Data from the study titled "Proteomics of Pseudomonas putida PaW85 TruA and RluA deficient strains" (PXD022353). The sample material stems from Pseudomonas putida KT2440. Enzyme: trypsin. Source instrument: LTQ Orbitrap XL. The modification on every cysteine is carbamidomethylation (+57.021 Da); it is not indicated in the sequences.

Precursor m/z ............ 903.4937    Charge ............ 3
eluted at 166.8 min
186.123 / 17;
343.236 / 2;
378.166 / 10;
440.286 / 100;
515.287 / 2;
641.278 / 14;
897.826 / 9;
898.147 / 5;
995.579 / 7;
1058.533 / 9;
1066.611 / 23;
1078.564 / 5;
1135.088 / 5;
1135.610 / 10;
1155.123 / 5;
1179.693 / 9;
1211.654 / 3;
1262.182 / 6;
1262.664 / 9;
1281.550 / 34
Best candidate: GKTLDEAETIKNTQLAEELALPPVK
Match confidence: 0.90
Mods: none | Chemical formula: C119H202N30O41 | Mass error: -1.9 ppm | Matched intensity: 71% | Backbone bonds with an ion: 11 of 24 | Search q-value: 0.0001 | Order not fixed by the main ion series: G1-K2, E6-I10, K11-Q14, E17-A20, P23-K25
Peak annotations: 343.236 = y3, 440.286 = y4, 995.579 = y9, 1066.611 = y10, 1179.693 = y11, 1155.123 = y21^2, 1211.654 = y22^2, 1262.182 = y23^2, 186.123 = b2, 515.287 = b5, 1058.533 = b10, 1078.564 = b20^2, 1135.088 = b21^2, 897.826 = precursor-NH3^3